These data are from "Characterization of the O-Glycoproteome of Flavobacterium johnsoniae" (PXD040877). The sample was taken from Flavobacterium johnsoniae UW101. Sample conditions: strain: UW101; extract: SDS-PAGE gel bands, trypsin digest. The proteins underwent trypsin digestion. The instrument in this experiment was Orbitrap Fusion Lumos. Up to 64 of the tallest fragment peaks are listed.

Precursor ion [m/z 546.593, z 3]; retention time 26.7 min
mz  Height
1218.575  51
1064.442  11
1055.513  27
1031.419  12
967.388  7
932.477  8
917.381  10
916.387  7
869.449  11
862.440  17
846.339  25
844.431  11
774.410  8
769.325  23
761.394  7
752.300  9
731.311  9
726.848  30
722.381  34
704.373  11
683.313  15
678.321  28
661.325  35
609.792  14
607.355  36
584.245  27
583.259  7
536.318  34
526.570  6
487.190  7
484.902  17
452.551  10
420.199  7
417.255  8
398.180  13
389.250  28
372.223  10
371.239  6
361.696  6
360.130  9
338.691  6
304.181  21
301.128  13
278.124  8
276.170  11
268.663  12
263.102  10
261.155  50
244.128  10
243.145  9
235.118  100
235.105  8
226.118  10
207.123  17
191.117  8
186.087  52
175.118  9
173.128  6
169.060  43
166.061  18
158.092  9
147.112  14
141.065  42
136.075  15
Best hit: ANPHYGEFDAFKNK [near certain]
Chemical formula: C75H104N20O22
Share of listed intensity explained: 75%
Backbone bonds with an ion: 11 of 13
From protein: Periplasmic binding protein (Fjoh_0083, A5FNV3)
Location: 314-327
Protein's organism: Flavobacterium johnsoniae
Neutral mass: 1636.757 Da
Fragment assignments: 147.11 = y_1; 261.16 = y_2; 389.25 = y_3; 536.32 = y_4; 268.66 = y_4^2+; 607.36 = y_5; 304.18 = y_5^2+; 722.38 = y_6; 361.70 = y_6^2+; 869.45 = y_7; 1055.51 = y_9; 1218.58 = y_10; 609.79 = y_10^2+; 678.32 = y_11^2+; 452.55 = y_11^3+; 726.85 = y_12^2+; 484.90 = y_12^3+; 186.09 = b_2; 420.20 = b_4; 583.26 = b_5; 769.33 = b_7; 916.39 = b_8; 1031.42 = b_9; 243.15 = y_2-H2O; 244.13 = y_2-NH3; 371.24 = y_3-H2O; 372.22 = y_3-NH3; 704.37 = y_6-H2O; 169.06 = b_2-NH3; 752.30 = b_7-NH3; 158.09 = a_2; 207.12 = internal PH-CO; 235.11 = internal FD-CO; 235.12 = internal PH; 263.10 = internal FD; 276.17 = internal FK; 301.13 = internal HY; 398.18 = internal PHY; 487.19 = internal HYGE; 584.25 = internal PHYGE; 731.31 = internal PHYGEF; 136.08 = imm(Y)